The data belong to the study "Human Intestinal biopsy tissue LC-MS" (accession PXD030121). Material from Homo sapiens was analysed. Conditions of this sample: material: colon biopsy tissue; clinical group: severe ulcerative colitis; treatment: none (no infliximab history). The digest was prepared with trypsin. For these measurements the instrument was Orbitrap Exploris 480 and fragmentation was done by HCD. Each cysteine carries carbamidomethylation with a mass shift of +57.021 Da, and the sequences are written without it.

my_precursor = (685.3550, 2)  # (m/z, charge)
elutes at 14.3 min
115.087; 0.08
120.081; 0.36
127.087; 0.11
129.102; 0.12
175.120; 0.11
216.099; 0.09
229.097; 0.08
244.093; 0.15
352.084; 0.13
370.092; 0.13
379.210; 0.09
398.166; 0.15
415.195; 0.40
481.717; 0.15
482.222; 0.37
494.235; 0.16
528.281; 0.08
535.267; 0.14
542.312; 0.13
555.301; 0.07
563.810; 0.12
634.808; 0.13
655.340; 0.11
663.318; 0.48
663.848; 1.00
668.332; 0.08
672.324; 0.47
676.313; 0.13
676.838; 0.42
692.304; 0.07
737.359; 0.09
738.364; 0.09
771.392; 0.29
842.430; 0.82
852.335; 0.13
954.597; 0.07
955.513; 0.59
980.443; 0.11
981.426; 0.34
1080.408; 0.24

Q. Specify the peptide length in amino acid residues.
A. Residues: 11.

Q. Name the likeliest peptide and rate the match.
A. NEK(+43.01)IAVHCTVR
Confidence: high

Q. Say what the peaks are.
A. y_7 at 842.430, y_8 at 955.513, y_5 at 672.324, precursor-17^2 at 676.838, b_3 at 415.195, y_6 at 771.392, b_2 at 244.093, b_3-17 at 398.166, y_4 at 535.267, y_9^2 at 563.810, y_1 at 175.120, a_2 at 216.099, b_4 at 528.281, y_9-17^2 at 555.301